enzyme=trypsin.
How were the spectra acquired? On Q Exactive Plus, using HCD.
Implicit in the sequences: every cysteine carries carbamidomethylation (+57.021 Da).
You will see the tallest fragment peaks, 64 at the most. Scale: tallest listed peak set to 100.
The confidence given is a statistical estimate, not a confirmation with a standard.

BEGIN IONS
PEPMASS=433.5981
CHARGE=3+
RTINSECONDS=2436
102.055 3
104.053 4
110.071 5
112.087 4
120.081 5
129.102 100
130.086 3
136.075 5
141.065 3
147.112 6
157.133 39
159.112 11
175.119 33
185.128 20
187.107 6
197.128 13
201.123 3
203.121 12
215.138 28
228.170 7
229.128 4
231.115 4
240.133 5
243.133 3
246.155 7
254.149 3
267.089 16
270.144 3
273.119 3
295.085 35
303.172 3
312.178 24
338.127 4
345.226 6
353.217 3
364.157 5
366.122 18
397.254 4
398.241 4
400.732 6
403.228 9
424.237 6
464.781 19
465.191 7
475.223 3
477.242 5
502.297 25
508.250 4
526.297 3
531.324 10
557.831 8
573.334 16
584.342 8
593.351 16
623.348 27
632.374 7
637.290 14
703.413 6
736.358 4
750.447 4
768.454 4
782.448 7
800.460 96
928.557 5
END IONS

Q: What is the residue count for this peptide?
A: It has 13 residues.

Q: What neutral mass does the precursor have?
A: 1297.772 Da = 3 × (m/z − 1.00728).

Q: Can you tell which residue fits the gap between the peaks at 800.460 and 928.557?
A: Delta = 128.097; match: lysine (K) (residue mass 128.095).

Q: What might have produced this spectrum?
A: {"LASVKPATVSVAR": "99%"}

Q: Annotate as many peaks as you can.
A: 175.12 (y1+), 246.16 (y2+), 345.23 (y3+), 531.32 (y5+), 632.37 (y6+), 703.41 (y7+), 800.46 (y8+), 400.73 (y8++), 928.56 (y9+), 464.78 (y9++), 557.83 (y11++), 593.35 (y12++), 185.13 (b2+), 768.45 (b8+), 229.13 (y2-NH3+), 782.45 (y8-H2O+), 584.34 (y12-H2O++), 254.15 (b3-H2O+), 353.22 (b4-H2O+), 750.45 (b8-H2O+), 157.13 (a2+), 270.14 (PAT internal), 398.24 (KPAT internal), 112.09 (immonium R-NH3)

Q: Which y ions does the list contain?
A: y1, y2, y3, y5, y6, y7, y8, y9, y11 and y12.